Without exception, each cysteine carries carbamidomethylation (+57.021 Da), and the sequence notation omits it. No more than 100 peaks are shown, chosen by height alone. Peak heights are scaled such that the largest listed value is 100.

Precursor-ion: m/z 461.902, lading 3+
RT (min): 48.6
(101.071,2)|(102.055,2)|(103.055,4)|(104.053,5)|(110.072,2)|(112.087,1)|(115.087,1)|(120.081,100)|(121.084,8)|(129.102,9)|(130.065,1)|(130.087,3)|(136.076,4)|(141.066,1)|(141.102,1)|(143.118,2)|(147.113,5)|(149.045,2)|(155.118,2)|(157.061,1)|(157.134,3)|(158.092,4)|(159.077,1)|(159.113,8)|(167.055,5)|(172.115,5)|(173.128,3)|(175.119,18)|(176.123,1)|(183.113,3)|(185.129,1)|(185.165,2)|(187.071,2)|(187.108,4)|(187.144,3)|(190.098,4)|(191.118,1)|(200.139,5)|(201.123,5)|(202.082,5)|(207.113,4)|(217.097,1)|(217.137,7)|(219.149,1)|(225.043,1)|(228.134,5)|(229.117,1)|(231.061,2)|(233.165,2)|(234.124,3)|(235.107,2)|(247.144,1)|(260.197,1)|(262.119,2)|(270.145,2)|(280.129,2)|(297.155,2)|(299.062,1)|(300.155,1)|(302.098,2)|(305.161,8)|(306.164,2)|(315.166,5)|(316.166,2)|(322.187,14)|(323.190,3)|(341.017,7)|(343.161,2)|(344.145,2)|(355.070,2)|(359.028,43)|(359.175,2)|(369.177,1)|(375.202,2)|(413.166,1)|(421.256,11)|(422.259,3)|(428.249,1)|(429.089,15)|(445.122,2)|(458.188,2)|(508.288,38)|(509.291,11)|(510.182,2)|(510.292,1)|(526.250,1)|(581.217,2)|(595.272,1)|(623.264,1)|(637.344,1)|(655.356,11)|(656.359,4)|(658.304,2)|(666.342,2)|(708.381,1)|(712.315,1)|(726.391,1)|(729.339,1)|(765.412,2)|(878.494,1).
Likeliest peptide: LSNLDDAFSVFR - 99%
Mods: none | Elemental formula: C62H94N16O20 | Calculated mass: 1382.6830 Da | Matched intensity: 64% | Cleavages seen: 9 of 11 | From protein: Succinate dehydrogenase iron-sulfur subunit (sdhB, B6EHV3) | Taxon: Aliivibrio salmonicida
Interpreted peaks: 112.087 is imm R-17, 120.081 is imm F, 121.084 is imm F isotope, 158.092 is y1-17, 159.077 is internal DA-28, 159.113 is internal SV-28, 173.128 is a2, 175.119 is y1, 176.123 is y1 isotope, 183.113 is b2-18, 187.071 is internal DA, 187.108 is internal SV, 200.139 is internal NL-28, 201.123 is b2, 202.082 is internal SN, 207.113 is internal FS-28, 217.097 is internal FS-18, 219.149 is internal VF-28, 228.134 is internal NL, 229.117 is internal LD, 231.061 is internal DD, 235.107 is internal FS, 247.144 is internal VF, 297.155 is b3-18, 302.098 is internal DDA, 305.161 is y2-17, 306.164 is y2-17 isotope, 315.166 is b3, 316.166 is b3 isotope, 322.187 is y2, 323.190 is y2 isotope, 343.161 is internal NLD, 344.145 is internal LDD, 421.256 is y3, 422.259 is y3 isotope, 428.249 is b4, 458.188 is internal NLDD, 508.288 is y4, 509.291 is y4 isotope, 510.292 is y4 2nd isotope, 526.250 is b5-17, 637.344 is y5-18, 655.356 is y5, 656.359 is y5 isotope, 658.304 is b6, 708.381 is y6-18, 712.315 is b7-17, 726.391 is y6, 729.339 is b7

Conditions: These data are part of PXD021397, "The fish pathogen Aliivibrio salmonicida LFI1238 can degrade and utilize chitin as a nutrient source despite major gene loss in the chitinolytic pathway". Source organism: Aliivibrio salmonicida LFI1238. Experimental condition: strain: LFI1238; medium: minimal medium with 1% beta-chitin as sole carbon source; time: mid-exponential phase. Enzyme: trypsin. MS/MS on Q Exactive, fragmentation by HCD.